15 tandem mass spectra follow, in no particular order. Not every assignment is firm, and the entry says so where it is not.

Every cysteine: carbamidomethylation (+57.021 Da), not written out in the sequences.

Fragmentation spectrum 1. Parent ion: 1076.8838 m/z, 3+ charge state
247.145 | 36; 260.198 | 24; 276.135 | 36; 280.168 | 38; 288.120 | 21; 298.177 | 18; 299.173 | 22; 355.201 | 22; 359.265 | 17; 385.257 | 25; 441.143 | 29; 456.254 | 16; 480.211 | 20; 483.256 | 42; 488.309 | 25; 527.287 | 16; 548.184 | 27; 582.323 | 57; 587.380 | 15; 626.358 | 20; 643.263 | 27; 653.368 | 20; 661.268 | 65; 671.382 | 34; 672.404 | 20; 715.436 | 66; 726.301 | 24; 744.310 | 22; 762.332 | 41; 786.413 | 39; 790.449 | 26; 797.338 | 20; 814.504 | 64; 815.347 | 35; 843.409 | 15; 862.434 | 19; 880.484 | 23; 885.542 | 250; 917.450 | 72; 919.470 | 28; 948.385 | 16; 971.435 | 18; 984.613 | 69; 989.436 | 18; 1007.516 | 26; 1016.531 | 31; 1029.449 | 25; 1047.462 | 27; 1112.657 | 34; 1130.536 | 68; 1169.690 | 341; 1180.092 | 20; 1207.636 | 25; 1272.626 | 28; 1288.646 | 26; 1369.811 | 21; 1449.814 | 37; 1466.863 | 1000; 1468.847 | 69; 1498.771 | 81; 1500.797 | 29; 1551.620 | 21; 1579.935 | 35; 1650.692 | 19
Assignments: y2 (260.20), internal-LPS-18 (280.17), internal-TAD (288.12), internal-LPS (298.18), internal-LGQ (299.17), internal-PSLG (355.20), y3 (359.27), internal-PSLGQ (483.26), y4 (488.31), b5 (548.18), internal-PSLGQV (582.32), y5 (587.38), b6-18 (643.26), b6 (661.27), y6 (715.44), b7-18 (744.31), y7 (814.50), b8-18 (815.35), y8 (885.54), b9 (948.39), y9 (984.61), b10-18 (1029.45), b10 (1047.46), y10 (1112.66), y11 (1169.69), y13 (1369.81), y14 (1466.86), y15 (1579.94)
Ranked matches:
* SEDDTLTADVESASEVLPSLGQVAVQVEVIK (99%)

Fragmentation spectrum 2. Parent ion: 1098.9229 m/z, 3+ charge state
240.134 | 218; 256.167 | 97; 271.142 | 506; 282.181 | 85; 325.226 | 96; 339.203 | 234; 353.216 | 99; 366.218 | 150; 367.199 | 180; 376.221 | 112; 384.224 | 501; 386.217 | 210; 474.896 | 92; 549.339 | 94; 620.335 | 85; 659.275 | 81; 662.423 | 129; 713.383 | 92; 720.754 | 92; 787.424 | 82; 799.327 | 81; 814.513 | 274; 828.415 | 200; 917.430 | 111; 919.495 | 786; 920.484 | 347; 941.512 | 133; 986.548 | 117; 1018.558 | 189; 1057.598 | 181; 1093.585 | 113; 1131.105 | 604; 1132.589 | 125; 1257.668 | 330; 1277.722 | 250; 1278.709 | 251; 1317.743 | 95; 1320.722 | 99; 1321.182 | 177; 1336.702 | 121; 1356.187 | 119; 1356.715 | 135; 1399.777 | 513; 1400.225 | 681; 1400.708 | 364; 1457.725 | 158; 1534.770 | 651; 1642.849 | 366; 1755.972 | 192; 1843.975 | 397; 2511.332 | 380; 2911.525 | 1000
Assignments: internal-AAI (256.17), b3 (271.14), b4-18 (366.22), b4-17 (367.20), b4 (384.22), y12-18^2 (620.34), y7 (814.51), y9 (986.55), y20-17^2 (1018.56), y10 (1057.60), y12 (1257.67), y26^2 (1320.72), y16 (1642.85), y17 (1755.97), y25 (2511.33), y29 (2911.53)
Ranked matches:
* QAAIISAEGDSQAALLIANSLAEAGDGLVELRK (90%)

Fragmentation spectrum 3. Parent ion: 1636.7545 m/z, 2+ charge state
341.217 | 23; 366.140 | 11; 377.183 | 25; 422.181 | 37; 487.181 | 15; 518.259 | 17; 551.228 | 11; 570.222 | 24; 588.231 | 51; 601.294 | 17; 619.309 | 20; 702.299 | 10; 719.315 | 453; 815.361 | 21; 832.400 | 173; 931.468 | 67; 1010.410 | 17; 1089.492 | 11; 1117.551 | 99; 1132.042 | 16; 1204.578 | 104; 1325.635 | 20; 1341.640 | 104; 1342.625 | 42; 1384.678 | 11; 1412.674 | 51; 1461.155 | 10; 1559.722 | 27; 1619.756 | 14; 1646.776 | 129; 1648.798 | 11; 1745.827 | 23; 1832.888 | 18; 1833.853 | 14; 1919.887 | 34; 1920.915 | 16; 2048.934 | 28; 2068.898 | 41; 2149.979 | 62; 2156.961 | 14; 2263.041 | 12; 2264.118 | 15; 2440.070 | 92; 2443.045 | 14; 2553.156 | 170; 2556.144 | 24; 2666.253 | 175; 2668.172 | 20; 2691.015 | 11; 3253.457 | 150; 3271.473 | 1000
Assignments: y3 (422.18), b4-18 (487.18), internal-PSGYL (518.26), y4 (551.23), b5-18 (588.23), internal-PSGYLT (619.31), y6-17 (702.30), y6 (719.32), y7-17 (815.36), y7 (832.40), y8 (931.47), b9 (1010.41), y9 (1117.55), y20^2 (1132.04), y10 (1204.58), y24-17^2 (1325.64), y11 (1341.64), y25^2 (1384.68), y12 (1412.67), b27-17^2 (1461.16), y13 (1559.72), y14 (1646.78), y15 (1745.83), y16 (1832.89), y17 (1919.89), y18 (2048.93), b19 (2068.90), y19 (2149.98), y20 (2263.04), y23-17 (2553.16)
Ranked matches:
* [Gln->pyro-Glu]-QEYTTPSGYLTESSVSFAHSWVLPAESCR (90%)

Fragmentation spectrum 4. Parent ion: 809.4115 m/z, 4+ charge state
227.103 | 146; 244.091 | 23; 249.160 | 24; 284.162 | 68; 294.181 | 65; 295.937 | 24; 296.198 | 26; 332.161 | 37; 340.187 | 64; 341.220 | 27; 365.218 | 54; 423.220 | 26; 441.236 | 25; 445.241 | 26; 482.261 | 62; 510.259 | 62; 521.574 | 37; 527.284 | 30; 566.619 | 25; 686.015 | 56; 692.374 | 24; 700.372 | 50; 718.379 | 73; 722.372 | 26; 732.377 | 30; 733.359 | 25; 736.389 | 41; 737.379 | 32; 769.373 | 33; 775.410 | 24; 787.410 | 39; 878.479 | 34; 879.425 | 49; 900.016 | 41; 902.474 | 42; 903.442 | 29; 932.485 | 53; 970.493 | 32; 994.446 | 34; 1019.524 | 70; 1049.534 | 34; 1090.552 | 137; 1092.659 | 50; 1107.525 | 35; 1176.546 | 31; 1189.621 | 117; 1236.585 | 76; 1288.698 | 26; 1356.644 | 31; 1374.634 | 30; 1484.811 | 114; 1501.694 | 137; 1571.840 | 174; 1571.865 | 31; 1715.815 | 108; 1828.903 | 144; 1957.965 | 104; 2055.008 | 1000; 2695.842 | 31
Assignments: internal-PE (227.10), y2 (294.18), internal-SFP (332.16), internal-IPE (340.19), y3 (365.22), internal-PEIT (441.24), internal-PSFI (445.24), b7-18 (718.38), b7 (736.39), y7 (879.43), b9-18 (902.47), y8 (994.45), b10-18 (1049.53), y9 (1107.53), y10 (1236.59), y13 (1501.69), y15 (1715.82), y16 (1828.90), y17 (1957.97), y18 (2055.01)
Ranked matches:
* VTSLTSFPSFIPEITIGAHELDSTYYAFK (90%)

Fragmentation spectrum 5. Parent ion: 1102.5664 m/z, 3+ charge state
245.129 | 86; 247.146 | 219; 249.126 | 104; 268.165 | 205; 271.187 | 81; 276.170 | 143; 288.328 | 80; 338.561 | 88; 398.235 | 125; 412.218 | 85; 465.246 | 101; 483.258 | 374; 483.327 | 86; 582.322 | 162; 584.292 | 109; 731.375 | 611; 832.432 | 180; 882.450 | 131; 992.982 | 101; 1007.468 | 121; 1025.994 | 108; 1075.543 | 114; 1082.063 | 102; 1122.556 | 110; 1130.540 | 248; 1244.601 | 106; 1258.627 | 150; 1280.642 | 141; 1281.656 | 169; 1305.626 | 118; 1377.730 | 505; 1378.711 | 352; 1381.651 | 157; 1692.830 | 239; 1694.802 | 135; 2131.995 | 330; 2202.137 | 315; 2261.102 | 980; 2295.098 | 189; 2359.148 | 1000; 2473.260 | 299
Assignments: y4 (398.24), b11 (1130.54), y13 (1377.73), y27^2 (1378.71)
Ranked matches:
* ISPHDSEPGLPQSGPKMVAIRNYHGAPAPPGK (50%)

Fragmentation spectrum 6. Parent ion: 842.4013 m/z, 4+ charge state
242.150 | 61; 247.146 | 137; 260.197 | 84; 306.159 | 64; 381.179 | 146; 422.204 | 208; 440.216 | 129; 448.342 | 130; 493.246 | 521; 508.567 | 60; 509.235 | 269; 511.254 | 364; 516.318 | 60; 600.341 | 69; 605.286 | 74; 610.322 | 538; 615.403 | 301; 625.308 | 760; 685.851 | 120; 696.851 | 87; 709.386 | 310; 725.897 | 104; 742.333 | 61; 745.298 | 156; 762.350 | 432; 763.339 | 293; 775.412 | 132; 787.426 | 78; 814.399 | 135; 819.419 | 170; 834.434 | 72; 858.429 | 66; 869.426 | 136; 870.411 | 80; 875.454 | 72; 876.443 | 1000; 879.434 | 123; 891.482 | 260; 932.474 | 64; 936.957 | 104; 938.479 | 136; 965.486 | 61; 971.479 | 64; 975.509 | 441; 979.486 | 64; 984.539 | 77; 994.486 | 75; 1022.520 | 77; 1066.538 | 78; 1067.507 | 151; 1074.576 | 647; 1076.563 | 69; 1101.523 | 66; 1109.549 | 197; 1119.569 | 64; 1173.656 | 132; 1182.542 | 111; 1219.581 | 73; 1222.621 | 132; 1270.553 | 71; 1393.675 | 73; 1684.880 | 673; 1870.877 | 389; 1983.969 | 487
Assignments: a2 (306.16), internal-PPAD (381.18), internal-PPADQ (509.24), y5 (625.31), b6-17 (745.30), y13^2 (814.40), y7-17 (858.43), y14-17^2 (870.41), y7 (875.45), y8 (1022.52), y9 (1109.55), y10 (1222.62), b11 (1270.55), y15 (1870.88), y16 (1983.97)
Ranked matches:
* WFQADNPPADQLLNEEEFLSFLHPEHSR (90%)

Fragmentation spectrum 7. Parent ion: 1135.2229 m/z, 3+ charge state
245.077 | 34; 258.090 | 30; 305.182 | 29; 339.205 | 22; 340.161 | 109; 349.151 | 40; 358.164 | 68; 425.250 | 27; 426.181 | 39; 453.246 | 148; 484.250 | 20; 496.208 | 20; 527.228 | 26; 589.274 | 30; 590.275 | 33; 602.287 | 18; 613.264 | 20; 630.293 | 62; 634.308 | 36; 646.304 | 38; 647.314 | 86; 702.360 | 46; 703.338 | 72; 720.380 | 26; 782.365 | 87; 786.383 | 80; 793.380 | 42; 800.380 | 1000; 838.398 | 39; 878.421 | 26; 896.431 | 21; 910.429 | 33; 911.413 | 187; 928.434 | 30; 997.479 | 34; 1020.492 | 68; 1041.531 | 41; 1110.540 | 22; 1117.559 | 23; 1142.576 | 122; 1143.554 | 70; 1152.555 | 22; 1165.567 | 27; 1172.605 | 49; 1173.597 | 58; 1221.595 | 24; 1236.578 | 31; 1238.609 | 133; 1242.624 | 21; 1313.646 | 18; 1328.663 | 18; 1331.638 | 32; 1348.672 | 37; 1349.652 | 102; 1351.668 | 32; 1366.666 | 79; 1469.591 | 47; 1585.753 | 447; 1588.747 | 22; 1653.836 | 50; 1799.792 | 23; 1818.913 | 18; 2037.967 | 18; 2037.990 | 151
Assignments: internal-ED (245.08), internal-PC (258.09), y3 (305.18), internal-IPQ (339.21), internal-PQN (340.16), internal-NAY (349.15), internal-IPQN (453.25), b5 (484.25), b6-17 (630.29), y6 (646.30), b6 (647.31), y8-18 (782.37), y15^2 (793.38), y8 (800.38), y9-18 (910.43), y9-17 (911.41), y9 (928.43), y10 (1041.53), y21-18^2 (1117.56), y11 (1142.58), b10 (1152.56), b11-17 (1236.58), y13 (1328.66), b12-18 (1348.67), b12-17 (1349.65), b12 (1366.67), y15 (1585.75), b16 (1818.91), y19 (2037.99)
Ranked matches:
* LGQNAYPFNFTIPQNLPCSVTLQPGPEDTGK (90%)

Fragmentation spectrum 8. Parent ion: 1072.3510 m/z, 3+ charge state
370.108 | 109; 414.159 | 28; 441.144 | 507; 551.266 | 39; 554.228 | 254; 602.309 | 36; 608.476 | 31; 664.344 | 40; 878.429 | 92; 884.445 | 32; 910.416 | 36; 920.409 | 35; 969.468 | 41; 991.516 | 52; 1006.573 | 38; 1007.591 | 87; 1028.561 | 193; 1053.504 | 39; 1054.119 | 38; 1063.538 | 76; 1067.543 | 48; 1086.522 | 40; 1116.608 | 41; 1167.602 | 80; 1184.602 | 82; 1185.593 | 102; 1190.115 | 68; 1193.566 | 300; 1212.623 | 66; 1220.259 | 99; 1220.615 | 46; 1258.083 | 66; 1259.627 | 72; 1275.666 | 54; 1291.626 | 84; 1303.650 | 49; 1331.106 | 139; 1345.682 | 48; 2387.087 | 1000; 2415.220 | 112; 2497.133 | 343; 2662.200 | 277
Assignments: nothing assigned
Ranked matches: unidentified

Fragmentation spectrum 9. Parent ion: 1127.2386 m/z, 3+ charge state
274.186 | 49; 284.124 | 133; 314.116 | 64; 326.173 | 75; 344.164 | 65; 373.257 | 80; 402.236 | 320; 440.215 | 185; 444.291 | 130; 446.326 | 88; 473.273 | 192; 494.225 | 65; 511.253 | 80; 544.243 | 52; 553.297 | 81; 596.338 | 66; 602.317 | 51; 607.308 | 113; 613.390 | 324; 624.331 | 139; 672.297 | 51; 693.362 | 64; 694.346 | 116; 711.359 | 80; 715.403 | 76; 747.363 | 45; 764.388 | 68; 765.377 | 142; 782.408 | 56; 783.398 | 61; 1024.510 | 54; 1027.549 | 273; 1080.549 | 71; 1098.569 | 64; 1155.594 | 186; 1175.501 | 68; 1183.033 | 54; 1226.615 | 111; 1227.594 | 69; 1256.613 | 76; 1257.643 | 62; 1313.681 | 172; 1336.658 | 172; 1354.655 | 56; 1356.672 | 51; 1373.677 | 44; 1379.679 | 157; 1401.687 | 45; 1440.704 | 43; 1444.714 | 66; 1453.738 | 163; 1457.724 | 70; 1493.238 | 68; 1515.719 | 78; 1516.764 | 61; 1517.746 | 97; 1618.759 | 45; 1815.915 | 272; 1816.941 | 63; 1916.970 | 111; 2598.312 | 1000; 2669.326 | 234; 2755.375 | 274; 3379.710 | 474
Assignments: b3 (284.12), internal-PDL (326.17), y4 (402.24), internal-PDLN (440.22), y5 (473.27), b5-17 (494.23), b5 (511.25), internal-PDLNL (553.30), a6 (596.34), y6 (602.32), b6-17 (607.31), b6 (624.33), b7-18 (693.36), b7-17 (694.35), b7 (711.36), y7 (715.40), b8-18 (764.39), b8-17 (765.38), b8 (782.41), y11 (1155.59), y12 (1226.62), y13-18 (1336.66), y14 (1453.74), y18 (1815.92), y19 (1916.97), y25 (2598.31), y26 (2669.33), prec (3379.71)
Ranked matches:
* APDLNLSAPNLDIETPGAHVQAPDIDIEAPSAK (90%)

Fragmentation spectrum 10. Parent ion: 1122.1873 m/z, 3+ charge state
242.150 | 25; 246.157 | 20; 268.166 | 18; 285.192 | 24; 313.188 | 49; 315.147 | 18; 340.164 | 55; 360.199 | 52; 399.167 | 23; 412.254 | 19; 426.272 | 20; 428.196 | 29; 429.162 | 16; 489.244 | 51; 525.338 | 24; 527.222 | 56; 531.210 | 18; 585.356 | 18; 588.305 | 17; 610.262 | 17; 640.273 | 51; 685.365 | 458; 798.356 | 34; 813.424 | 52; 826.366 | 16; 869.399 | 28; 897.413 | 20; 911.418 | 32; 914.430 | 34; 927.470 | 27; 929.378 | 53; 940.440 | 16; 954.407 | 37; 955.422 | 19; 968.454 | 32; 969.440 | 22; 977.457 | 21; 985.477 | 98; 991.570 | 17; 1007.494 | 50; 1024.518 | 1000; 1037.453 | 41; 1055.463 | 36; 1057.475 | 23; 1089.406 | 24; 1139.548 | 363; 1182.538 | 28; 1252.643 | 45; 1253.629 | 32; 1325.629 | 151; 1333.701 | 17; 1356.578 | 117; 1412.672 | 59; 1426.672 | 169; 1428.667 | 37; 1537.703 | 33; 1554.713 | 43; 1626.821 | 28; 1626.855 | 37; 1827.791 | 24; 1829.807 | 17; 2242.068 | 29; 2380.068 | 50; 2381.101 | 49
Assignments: b3 (242.15), y2 (246.16), internal-PGL (268.17), a4 (285.19), b4 (313.19), internal-WQ (315.15), internal-PNQ (340.16), y3 (360.20), internal-PDW (399.17), b5 (426.27), internal-PGLC (428.20), y4 (489.24), b6 (525.34), internal-PDWQ (527.22), y5 (588.31), internal-PGLCPD (640.27), y6 (685.37), y7 (813.42), b9-17 (897.41), b9 (914.43), y8 (927.47), b10-17 (968.45), b10 (985.48), y9-17 (1007.49), y9 (1024.52), b12 (1139.55), b13 (1252.64), y11 (1325.63), b14 (1412.67), y12 (1426.67), y13-17 (1537.70), y13 (1554.71), y20 (2380.07)
Ranked matches:
* ALGALVDNCAPGLCPDWQTWDPNQPVENAR (99%)

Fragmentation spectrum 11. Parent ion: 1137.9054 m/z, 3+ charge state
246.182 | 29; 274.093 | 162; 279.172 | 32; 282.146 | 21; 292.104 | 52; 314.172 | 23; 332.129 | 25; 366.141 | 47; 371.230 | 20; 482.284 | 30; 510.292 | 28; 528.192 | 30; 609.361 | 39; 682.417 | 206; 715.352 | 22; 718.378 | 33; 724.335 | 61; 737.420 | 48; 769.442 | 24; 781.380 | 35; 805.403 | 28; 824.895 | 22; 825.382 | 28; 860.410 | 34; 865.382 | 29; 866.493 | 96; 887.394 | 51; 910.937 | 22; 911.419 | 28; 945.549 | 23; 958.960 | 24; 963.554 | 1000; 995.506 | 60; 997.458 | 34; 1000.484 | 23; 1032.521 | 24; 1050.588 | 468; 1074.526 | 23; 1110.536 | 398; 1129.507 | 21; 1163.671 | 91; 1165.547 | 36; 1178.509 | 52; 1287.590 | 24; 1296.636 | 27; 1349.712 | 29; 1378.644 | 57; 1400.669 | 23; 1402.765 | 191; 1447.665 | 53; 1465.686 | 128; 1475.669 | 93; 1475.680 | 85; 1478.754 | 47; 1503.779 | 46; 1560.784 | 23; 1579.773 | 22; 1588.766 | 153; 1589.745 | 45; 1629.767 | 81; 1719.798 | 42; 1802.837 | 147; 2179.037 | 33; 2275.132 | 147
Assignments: y2 (246.18), internal-SPP (282.15), y9^2 (482.28), y6 (682.42), y7 (769.44), b17^2 (860.41), b9 (865.38), y8 (866.49), b18^2 (910.94), y9-18 (945.55), b19-17^2 (958.96), y9 (963.55), y10 (1050.59), y11 (1163.67), b12 (1178.51), b15 (1475.68), b16 (1588.77), b17 (1719.80), b18-18 (1802.84)
Ranked matches:
* AENEAGVGHPSEPTVIMTIEDAISPPSPPLEVK (90%)

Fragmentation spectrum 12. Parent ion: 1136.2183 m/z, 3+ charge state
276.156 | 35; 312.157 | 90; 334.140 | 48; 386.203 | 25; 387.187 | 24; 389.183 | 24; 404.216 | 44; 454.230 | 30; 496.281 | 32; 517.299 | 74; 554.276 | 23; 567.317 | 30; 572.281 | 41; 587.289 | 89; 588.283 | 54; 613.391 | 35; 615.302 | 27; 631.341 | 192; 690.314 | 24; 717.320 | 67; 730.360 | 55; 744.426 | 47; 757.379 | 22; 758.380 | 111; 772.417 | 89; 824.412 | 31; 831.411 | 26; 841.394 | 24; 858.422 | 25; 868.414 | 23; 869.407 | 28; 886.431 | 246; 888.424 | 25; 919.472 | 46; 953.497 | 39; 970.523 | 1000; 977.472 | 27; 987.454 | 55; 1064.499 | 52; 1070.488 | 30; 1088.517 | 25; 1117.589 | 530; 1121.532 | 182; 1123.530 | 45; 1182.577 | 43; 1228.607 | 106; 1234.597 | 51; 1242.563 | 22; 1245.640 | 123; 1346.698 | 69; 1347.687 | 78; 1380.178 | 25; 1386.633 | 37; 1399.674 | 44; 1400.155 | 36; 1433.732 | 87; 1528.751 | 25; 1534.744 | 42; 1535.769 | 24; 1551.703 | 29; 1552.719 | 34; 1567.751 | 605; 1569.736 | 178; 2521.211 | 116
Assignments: y2 (276.16), internal-PVD (312.16), y3-18 (386.20), y3-17 (387.19), y3 (404.22), internal-PEIN (454.23), b5 (496.28), y4 (517.30), internal-PEINL (567.32), internal-PQAGFA (572.28), y5 (631.34), y6 (744.43), b7 (758.38), b8-18 (868.41), b8-17 (869.41), b8 (886.43), y8-17 (953.50), y8 (970.52), y9 (1117.59), b11 (1182.58), y10-17 (1228.61), y10 (1245.64), y11 (1346.70), y12 (1433.73), b15 (1528.75), y24 (2521.21)
Ranked matches:
* GLEPVDFQPQAGFAASGAETSTQFPEINLQEK (90%)

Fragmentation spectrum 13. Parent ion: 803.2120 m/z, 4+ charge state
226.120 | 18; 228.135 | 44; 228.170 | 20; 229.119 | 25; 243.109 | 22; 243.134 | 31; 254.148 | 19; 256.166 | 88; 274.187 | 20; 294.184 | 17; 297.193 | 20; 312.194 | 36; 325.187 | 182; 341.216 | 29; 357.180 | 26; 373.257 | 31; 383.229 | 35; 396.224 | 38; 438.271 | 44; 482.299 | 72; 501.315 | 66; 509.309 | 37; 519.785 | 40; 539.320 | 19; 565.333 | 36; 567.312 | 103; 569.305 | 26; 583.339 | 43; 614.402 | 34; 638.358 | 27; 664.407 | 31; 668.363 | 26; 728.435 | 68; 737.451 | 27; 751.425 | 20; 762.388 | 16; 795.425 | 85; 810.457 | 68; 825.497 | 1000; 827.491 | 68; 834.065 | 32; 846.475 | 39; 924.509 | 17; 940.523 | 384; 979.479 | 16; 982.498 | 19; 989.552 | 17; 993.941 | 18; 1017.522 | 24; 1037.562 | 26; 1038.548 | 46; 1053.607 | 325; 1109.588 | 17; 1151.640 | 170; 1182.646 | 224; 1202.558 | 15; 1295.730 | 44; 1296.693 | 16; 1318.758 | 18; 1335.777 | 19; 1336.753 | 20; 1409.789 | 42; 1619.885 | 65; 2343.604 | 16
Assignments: nothing assigned
Ranked matches: no reliable match

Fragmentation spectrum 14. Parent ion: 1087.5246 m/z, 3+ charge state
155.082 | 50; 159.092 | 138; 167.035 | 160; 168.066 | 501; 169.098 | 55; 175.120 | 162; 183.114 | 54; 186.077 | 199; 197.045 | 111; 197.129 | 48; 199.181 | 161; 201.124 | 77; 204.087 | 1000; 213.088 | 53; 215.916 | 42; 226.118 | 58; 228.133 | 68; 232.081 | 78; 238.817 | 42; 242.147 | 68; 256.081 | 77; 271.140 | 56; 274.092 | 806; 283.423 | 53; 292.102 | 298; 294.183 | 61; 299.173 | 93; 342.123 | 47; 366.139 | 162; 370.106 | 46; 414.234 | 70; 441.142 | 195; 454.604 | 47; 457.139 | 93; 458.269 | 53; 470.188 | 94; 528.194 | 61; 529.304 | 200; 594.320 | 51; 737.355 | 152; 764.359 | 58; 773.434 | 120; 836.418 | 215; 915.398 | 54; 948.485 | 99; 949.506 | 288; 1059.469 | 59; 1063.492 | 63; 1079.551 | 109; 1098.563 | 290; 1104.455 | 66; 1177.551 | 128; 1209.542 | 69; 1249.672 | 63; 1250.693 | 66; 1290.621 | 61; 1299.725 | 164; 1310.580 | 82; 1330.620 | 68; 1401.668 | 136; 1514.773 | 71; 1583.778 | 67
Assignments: nothing assigned
Ranked matches: unidentified

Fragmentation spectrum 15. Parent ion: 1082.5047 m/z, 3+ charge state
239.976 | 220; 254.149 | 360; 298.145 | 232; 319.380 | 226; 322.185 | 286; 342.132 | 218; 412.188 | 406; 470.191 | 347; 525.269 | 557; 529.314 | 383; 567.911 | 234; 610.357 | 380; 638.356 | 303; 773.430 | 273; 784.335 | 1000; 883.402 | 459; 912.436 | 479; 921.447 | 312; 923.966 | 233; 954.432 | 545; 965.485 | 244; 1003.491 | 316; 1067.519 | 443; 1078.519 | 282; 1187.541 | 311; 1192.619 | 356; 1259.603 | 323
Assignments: y2 (322.19), y6 (784.34), y7 (883.40), y8 (954.43), y9 (1067.52)
Ranked matches:
* KMDLIDLEDETIDAEVM[Oxidation]NSLAVTMDDFR (45%)
* KM[Oxidation]DLIDLEDETIDAEVMNSLAVTMDDFR (10%)
The doubt is over which residue is modified.

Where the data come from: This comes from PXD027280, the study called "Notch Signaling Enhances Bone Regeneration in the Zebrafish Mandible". Sample: Danio rerio. The peptides come from proteins digested with trypsin. Spectrometer: Q Exactive HF. Peaks come from MaxQuant's processed lists, in which most multiply charged fragments are given as 1+.